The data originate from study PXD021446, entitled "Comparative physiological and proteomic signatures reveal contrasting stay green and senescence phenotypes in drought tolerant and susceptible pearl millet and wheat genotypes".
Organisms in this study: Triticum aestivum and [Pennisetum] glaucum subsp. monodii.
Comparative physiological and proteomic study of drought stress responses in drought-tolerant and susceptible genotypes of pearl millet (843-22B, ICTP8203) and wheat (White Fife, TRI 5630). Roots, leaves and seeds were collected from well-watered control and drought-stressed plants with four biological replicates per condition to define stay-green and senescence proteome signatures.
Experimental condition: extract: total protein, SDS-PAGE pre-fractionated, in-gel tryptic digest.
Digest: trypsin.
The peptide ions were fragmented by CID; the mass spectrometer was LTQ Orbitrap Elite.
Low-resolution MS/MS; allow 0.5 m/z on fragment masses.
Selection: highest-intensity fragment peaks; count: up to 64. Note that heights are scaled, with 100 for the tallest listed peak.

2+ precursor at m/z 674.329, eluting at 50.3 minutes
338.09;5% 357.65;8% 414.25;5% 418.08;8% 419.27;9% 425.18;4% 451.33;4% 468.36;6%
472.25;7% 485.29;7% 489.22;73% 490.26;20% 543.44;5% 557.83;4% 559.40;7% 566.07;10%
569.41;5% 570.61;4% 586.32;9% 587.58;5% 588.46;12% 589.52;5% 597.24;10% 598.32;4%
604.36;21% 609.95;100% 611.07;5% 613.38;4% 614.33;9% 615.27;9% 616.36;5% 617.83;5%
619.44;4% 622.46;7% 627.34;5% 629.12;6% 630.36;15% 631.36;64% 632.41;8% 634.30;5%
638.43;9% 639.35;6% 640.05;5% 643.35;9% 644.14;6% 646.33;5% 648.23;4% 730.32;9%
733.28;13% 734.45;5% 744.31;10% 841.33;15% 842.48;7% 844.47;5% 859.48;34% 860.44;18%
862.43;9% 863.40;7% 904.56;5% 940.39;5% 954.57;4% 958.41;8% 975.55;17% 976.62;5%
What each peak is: 468.36 [b4-H2O], 472.25 [y4-NH3], 489.22 [y4], 490.26 [y4 M+1], 586.32 [y5-H2O], 597.24 [b5-H2O], 604.36 [y5], 609.95 [y10²⁺], 733.28 [y6], 734.45 [y6 M+1], 744.31 [b6], 841.33 [b7-H2O], 844.47 [y7-H2O], 859.48 [b7], 860.44 [b7 M+1], 862.43 [y7], 940.39 [b8-H2O], 975.55 [y8], 976.62 [y8 M+1]
Possible sequences: {"ESRLEEDVNTR": "99%"}
Chemical formula: C53H90N18O23; Calculated monoisotopic mass: 1346.6426 Da; Explained intensity: 52%; Bonds covered: 6 of 10; Observed mass: 1346.643 Da; Residues the ladder does not order: S2-R3, V8-R11